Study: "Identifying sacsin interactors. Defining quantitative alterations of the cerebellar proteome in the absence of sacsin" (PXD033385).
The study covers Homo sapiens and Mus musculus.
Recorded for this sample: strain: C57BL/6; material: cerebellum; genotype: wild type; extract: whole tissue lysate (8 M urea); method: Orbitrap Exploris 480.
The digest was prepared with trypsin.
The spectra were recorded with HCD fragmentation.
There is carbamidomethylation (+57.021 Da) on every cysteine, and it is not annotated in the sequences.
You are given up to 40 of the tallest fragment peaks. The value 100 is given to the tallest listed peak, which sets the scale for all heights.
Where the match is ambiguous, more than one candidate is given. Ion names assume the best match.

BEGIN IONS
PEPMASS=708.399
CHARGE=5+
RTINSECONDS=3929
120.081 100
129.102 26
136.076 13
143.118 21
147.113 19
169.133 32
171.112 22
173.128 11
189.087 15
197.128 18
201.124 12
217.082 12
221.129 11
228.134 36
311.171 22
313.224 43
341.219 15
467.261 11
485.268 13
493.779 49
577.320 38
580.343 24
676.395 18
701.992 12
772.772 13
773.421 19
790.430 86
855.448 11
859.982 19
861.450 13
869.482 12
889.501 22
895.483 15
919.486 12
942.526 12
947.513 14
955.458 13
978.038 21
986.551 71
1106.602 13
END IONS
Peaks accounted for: 147.113: y1, 577.320: y5, 676.395: y6, 790.430: y7, 889.501: y8, 986.551: y9, 493.779: y9++, 171.112: b2, 228.134: b3, 341.219: b4, 129.102: y1-H2O, 485.268: y9-NH3++, 580.343: b7-H2O, 143.118: a2, 313.224: a4, 169.133: internal-VP-CO, 173.128: internal-TV-CO, 197.128: internal-VP, 201.124: internal-TV, 311.171: internal-PVN, 120.081: imm F
Sequences that fit:
  IGGIGTVPVGRVETGVLKPGM[+15.9949]VVTFAPVNVTTEVK (0.90)
Mods: oxidation on M21
Intensity explained: 73%
Bond coverage: 9 of 34
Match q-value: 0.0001
Measured neutral mass: 3536.959 Da